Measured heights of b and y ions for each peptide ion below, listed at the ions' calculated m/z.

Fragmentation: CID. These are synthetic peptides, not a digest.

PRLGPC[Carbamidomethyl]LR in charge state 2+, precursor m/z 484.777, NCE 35
175.119 = 210 = y1
212.637 = 30 = b4++
254.161 = 380 = b2
261.163 = 10 = b5++
273.147 = 10 = y4++
288.203 = 50 = y2
341.179 = 120 = b6++
358.200 = 10 = y6++
367.245 = 70 = b3
397.721 = 60 = b7++
424.267 = 100 = b4
436.250 = 200 = y7++
448.234 = 60 = y3
521.319 = 30 = b5
545.286 = 170 = y4
602.308 = 460 = y5
681.350 = 120 = b6
715.392 = 999 = y6
794.434 = 360 = b7

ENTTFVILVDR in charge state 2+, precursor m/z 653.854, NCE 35
244.093 = 40 = b2
290.146 = 330 = y2
345.140 = 30 = b3
389.214 = 440 = y3
431.263 = 20 = y7++
446.188 = 50 = b4
481.787 = 20 = y8++
502.298 = 999 = y4
532.311 = 150 = y9++
589.332 = 70 = y10++
593.257 = 110 = b5
615.382 = 889 = y5
692.325 = 80 = b6
714.451 = 929 = y6
805.409 = 110 = b7
861.519 = 500 = y7
918.493 = 110 = b8
962.567 = 210 = y8
1017.562 = 110 = b9
1063.615 = 160 = y9
1132.589 = 40 = b10

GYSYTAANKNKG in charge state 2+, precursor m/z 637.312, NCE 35
204.134 = 70 = y2
221.092 = 140 = b2
308.124 = 230 = b3
316.180 = 20 = y6++
318.177 = 190 = y3
351.698 = 40 = y7++
402.222 = 110 = y8++
446.272 = 220 = y4
471.187 = 70 = b4
478.727 = 30 = b9++
483.754 = 529 = y9++
527.270 = 989 = y10++
535.749 = 60 = b10++
560.315 = 450 = y5
572.235 = 250 = b5
599.796 = 320 = b11++
608.801 = 150 = y11++
631.352 = 270 = y6
643.272 = 40 = b6
702.389 = 829 = y7
714.309 = 100 = b7
803.437 = 999 = y8
828.352 = 50 = b8
956.447 = 120 = b9
966.500 = 280 = y9
1053.532 = 569 = y10
1070.490 = 440 = b10

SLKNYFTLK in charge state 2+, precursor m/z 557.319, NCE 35
201.123 = 40 = b2
260.197 = 50 = y2
329.218 = 20 = b3
361.245 = 80 = y3
427.724 = 10 = b7++
443.261 = 80 = b4
457.261 = 999 = y7++
508.313 = 110 = y4
513.803 = 110 = y8++
606.325 = 40 = b5
671.376 = 190 = y5
753.393 = 50 = b6
785.419 = 739 = y6
854.441 = 50 = b7
913.514 = 350 = y7
967.525 = 100 = b8

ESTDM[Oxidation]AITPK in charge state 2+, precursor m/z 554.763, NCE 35
244.166 = 230 = y2
345.213 = 999 = y3
446.726 = 50 = y8++
458.297 = 50 = y4
490.242 = 20 = y9++
529.334 = 90 = y5
676.370 = 40 = y6
764.313 = 130 = b7
791.397 = 30 = y7
865.361 = 60 = b8
892.444 = 40 = y8
979.477 = 20 = y9

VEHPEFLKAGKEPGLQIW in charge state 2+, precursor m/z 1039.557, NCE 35
366.177 = 110 = b3
592.273 = 40 = b5
616.345 = 10 = y5
713.398 = 330 = y6
739.341 = 80 = b6
743.924 = 10 = y13++
808.446 = 20 = y14++
816.941 = 30 = b15++
842.441 = 40 = y7
852.425 = 200 = b7
856.972 = 190 = y15++
880.970 = 350 = b16++
925.502 = 430 = y16++
937.512 = 999 = b17++
970.536 = 30 = y8
980.520 = 100 = b8
990.023 = 20 = y17++
1027.557 = 50 = y9
1051.557 = 40 = b9
1098.594 = 140 = y10
1108.579 = 50 = b10
1226.689 = 110 = y11
1236.674 = 120 = b11
1339.773 = 50 = y12
1365.716 = 230 = b12
1486.842 = 40 = y13
1615.884 = 20 = y14
1632.874 = 50 = b15
1712.937 = 150 = y15

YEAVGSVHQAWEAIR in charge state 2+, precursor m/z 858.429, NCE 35
288.203 = 20 = y2
293.113 = 130 = b2
359.240 = 100 = y3
364.150 = 170 = b3
463.219 = 30 = b4
486.233 = 10 = b9++
488.283 = 140 = y4
505.762 = 60 = y8++
520.240 = 10 = b5
598.812 = 40 = y10++
607.272 = 40 = b6
627.323 = 270 = y11++
674.362 = 220 = y5
676.857 = 330 = y12++
679.312 = 20 = b12++
706.341 = 30 = b7
712.376 = 639 = y13++
745.399 = 360 = y6
776.897 = 50 = y14++
843.400 = 190 = b8
873.458 = 400 = y7
971.458 = 140 = b9
1010.517 = 999 = y8
1042.495 = 150 = b10
1109.585 = 230 = y9
1196.617 = 210 = y10
1228.575 = 120 = b11
1253.639 = 649 = y11
1352.707 = 60 = y12
1357.617 = 130 = b12
1423.744 = 50 = y13
1428.654 = 20 = b13
1541.738 = 110 = b14

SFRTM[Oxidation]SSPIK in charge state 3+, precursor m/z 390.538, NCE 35
147.113 = 30 = y1
196.108 = 20 = b3++
235.108 = 70 = b2
266.160 = 20 = y5++
320.150 = 90 = b5++
339.678 = 20 = y6++
357.250 = 160 = y3
363.666 = 70 = b6++
407.182 = 40 = b7++
444.282 = 30 = y4
455.708 = 30 = b8++
468.253 = 999 = y8++
492.257 = 20 = b4
512.250 = 20 = b9++
531.314 = 120 = y5
541.787 = 280 = y9++
639.292 = 10 = b5
779.397 = 10 = y7

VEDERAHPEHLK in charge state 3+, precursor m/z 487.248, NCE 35
147.113 = 23 = y1
229.118 = 182 = b2
260.197 = 68 = y2
312.179 = 340 = y5++
344.145 = 136 = b3
380.709 = 23 = y6++
397.256 = 68 = y3
419.196 = 500 = b7++
467.723 = 136 = b8++
473.188 = 91 = b4
494.278 = 91 = y8++
526.298 = 23 = y4
532.244 = 68 = b9++
558.799 = 250 = y9++
600.773 = 500 = b10++
616.313 = 704 = y10++
623.351 = 477 = y5
657.315 = 999 = b11++
680.834 = 636 = y11++
700.326 = 45 = b6
837.385 = 340 = b7
1063.480 = 23 = b9

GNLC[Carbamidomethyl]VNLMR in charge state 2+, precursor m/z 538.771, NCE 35
172.072 = 130 = b2
175.119 = 130 = y1
267.147 = 10 = y4++
285.156 = 280 = b3
306.159 = 420 = y2
396.696 = 30 = y6++
419.243 = 220 = y3
445.186 = 260 = b4
453.238 = 999 = y7++
510.260 = 210 = y8++
533.286 = 649 = y4
544.255 = 10 = b5
632.355 = 649 = y5
658.298 = 60 = b6
771.382 = 150 = b7
792.385 = 939 = y6
902.422 = 120 = b8
905.470 = 180 = y7